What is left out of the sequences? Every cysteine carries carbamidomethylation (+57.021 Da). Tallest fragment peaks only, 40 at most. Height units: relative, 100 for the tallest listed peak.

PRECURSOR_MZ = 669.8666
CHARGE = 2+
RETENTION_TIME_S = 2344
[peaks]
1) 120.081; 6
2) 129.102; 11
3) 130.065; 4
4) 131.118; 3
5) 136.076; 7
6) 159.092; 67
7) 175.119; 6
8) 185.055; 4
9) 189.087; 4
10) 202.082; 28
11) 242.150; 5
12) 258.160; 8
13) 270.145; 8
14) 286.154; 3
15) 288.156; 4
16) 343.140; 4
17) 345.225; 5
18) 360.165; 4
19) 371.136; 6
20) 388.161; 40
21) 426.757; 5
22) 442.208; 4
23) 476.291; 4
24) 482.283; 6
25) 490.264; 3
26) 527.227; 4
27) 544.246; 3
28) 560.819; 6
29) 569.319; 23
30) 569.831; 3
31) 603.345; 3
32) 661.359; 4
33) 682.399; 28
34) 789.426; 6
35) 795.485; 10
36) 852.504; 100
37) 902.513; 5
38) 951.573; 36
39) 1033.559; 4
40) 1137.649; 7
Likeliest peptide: SNWVGILSHGLR, firm, 99%
Formula: C60H95N19O16
Calculated mass: 1337.7204 Da
Matched intensity: 83%
Bonds covered: 9 of 11
Protein's organism: Homo sapiens
Neutral mass: 1337.719 Da
Ions assigned: 159.092 [Imm-W] | 175.119 [y1] | 185.055 [b2-NH3] | 202.082 [b2] | 258.160 [int. WV-CO] | 286.154 [int. WV] | 345.225 [y3] | 360.165 [a3] | 371.136 [b3-NH3] | 388.161 [b3] | 426.757 [y8++] | 476.291 [y9++] | 482.283 [y4] | 527.227 [b5-NH3] | 544.246 [b5] | 560.819 [y10-NH3++] | 569.319 [y5] | 661.359 [p-NH3++] | 682.399 [y6] | 795.485 [y7] | 852.504 [y8] | 951.573 [y9] | 1137.649 [y10]

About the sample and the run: Species sampled: Homo sapiens. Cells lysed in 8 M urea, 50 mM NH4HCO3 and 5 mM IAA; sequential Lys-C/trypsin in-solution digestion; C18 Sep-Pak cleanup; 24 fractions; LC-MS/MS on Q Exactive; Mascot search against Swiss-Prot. The sample: run type: fraction series; strain: Hep3B; material: cells; health: hepatocellular carcinoma; method: Q Exactive, data-dependent LC-MS/MS; fraction: fraction 19. Tandem mass spectra were obtained by HCD.